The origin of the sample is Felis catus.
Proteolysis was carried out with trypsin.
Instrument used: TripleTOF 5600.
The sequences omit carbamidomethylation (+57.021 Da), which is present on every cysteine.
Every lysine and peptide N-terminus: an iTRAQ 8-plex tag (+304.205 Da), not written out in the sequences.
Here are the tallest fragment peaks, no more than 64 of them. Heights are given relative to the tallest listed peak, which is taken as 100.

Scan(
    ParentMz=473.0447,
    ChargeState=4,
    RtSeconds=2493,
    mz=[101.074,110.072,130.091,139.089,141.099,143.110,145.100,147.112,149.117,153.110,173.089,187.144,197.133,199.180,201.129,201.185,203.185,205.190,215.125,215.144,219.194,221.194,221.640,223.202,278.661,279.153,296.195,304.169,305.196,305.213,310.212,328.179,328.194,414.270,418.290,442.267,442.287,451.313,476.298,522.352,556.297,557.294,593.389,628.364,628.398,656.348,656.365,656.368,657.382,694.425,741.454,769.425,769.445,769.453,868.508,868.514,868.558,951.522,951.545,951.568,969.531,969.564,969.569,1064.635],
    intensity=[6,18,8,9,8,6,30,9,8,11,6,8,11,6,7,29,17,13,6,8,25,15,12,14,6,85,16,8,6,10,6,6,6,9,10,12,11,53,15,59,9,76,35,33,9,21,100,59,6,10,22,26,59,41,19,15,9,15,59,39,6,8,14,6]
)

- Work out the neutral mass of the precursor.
  Mass (neutral) 1888.150 Da, computed as (m/z − 1.00728) × 4.

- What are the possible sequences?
  HDVIVTIITAAK
ID confidence: 99%
Competing matches: none

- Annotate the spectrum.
  451.313	y1+
522.352	y2+
593.389	y3+
694.425	y4+
442.267	b1+
221.640	b1++
557.294	b2+
279.153	b2++
656.368	b3+
769.453	b4+
868.514	b5+
969.569	b6+
951.545	b6-H2O+
1064.635	b7-H2O+
414.270	a1+
628.364	a3+
741.454	a4+
173.089	int. TA
110.072	immonium H
305.213	cleaved tag

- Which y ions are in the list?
  y1, y2, y3 and y4.

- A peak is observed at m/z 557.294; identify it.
  You are looking at b2+ at m/z 557.294, which corresponds to the first 2 residues (HD), charge 1+.

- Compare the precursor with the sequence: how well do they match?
  Using the theoretical m/z of 473.0475, one obtains an error of -5.8 ppm.

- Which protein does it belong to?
  PDS5 cohesin associated factor A (PDS5A, A0ABI7Y9Q0), residues 378 to 389.